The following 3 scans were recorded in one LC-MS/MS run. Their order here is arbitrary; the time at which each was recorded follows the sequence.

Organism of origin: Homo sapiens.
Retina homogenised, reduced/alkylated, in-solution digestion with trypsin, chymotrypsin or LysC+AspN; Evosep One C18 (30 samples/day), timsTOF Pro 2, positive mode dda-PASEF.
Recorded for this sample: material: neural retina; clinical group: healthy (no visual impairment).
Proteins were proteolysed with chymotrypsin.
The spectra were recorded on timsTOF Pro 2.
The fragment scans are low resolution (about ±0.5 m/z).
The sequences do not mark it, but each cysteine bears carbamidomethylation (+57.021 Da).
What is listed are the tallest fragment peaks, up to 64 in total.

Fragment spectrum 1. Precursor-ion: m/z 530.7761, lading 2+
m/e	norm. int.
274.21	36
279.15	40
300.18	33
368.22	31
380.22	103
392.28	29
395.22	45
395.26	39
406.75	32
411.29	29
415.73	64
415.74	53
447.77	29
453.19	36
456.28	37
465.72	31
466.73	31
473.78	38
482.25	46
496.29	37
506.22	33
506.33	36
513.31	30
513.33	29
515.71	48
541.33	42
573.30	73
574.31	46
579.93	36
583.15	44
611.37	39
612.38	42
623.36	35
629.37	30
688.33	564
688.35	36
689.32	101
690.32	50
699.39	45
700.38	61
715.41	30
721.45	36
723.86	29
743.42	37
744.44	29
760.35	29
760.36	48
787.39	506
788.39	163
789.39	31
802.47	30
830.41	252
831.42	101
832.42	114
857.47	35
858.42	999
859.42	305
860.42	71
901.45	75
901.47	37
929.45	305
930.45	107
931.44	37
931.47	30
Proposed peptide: MAASAARGAAAL (prob. 0.85); or none of these (prob. 0.15)
Annotated peaks: 629.37: y7+, 700.38: y8+ +A, 787.39: y9+ +S, 858.42: y10+ +A, 929.45: y11+ +A, 541.33: y6-NH3+, 699.39: b8-NH3+, 688.33: a8+, 830.41: a10+, 901.45: a11+, 788.39: y9+ 13C, 859.42: y10+ 13C, 930.45: y11+ 13C
tR = 28.7 min

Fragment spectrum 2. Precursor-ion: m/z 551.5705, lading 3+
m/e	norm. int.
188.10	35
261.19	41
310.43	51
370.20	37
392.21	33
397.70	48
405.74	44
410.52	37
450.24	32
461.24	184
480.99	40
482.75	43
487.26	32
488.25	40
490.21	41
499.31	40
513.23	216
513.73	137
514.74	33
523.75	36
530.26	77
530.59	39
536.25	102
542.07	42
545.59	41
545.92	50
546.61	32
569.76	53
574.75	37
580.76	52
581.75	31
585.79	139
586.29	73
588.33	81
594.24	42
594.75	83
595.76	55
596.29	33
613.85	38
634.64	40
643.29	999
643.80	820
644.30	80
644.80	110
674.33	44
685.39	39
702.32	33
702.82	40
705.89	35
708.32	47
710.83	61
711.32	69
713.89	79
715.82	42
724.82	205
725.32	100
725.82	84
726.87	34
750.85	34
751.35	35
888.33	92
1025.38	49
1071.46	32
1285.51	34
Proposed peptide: FLHDDRDDGVDYW (prob. 0.99)
Annotated peaks: 1025.38: y8+, 261.19: b2+ +FL, 450.24: b7++, 1071.46: b9+ +DG, 536.25: b9++, 585.79: b10++ +V, 1285.51: b11+ +D, 643.29: b11++, 724.82: b12++ +Y, 370.20: a3+, 513.23: b4+ or y8++
tR = 27.3 min

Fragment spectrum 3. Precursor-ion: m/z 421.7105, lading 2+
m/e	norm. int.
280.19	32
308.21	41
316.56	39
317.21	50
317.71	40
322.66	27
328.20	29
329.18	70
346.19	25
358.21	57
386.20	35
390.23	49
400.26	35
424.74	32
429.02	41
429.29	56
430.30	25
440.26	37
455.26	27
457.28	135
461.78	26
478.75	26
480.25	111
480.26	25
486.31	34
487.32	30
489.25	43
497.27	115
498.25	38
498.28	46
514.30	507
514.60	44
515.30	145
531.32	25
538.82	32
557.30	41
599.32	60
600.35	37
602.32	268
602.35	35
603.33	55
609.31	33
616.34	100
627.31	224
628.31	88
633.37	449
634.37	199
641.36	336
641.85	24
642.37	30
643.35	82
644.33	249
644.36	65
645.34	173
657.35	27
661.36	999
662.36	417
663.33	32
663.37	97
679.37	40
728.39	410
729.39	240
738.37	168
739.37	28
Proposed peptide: NSRVGFY (prob. 0.99)
Annotated peaks: 329.18: y2+ +FY, 386.20: y3+ +G, 641.36: y5+ +RV, 728.39: y6+ +S, 358.21: b3+ +NSR, 457.28: b4+ +V, 514.30: b5+ +G, 661.36: b6+ +F, 440.26: b4-NH3+, 497.27: b5-NH3+, 643.35: b6-H2O+, 644.33: b6-NH3+, 498.25: b5-NH3+ 13C, 662.36: b6+ 13C, 729.39: y6+ 13C
tR = 18.0 min